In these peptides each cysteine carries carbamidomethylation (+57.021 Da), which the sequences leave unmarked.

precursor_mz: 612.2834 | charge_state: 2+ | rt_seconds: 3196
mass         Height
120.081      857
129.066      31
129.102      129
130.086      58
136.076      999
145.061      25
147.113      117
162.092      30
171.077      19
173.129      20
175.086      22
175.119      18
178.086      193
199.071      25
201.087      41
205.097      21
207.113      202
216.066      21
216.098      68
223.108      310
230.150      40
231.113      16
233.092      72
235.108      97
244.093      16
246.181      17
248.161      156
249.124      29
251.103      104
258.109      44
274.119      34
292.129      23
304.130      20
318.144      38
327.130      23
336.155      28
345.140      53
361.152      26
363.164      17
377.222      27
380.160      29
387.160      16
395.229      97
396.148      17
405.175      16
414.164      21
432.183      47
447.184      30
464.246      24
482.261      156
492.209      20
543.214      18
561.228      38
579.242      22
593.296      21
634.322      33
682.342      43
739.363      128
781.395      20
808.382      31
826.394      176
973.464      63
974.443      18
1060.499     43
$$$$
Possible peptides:
* YSFSGAESFTK: 99%
Mods: none | Matched intensity: 85% | Cleavages seen: 9 of 10 | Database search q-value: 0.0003 | Species: Treponema denticola | Neutral mass: 1222.552 Da
Fragment ions: 120.081 imm(F); 129.066 internal-GA; 129.102 y1-H2O; 130.086 y1-NH3; 136.076 imm(Y); 145.061 internal-SG; 147.113 y1; 201.087 internal-AE; 207.113 internal-SF-CO; 216.098 internal-SGA; 223.108 a2; 230.150 y2-H2O; 231.113 internal-FT-H2O; 233.092 b2-H2O; 235.108 internal-SF; 248.161 y2; 249.124 internal-FT; 251.103 b2; 258.109 internal-GAE; 274.119 internal-FSG-H2O; 292.129 internal-FSG; 318.144 internal-SFT-H2O; 336.155 internal-SFT; 345.140 internal-SGAE; 363.164 internal-FSGA; 377.222 y3-H2O; 380.160 b3-H2O; 395.229 y3; 464.246 y4-H2O; 482.261 y4; 593.296 y5-H2O; 682.342 y6; 739.363 y7; 808.382 y8-H2O; 826.394 y8; 973.464 y9; 1060.499 y10

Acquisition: organism=Treponema denticola ATCC 35405. Sample conditions: strain: ATCC 35405. Protease used: trypsin. Instrument = Q Exactive; fragmentation = HCD.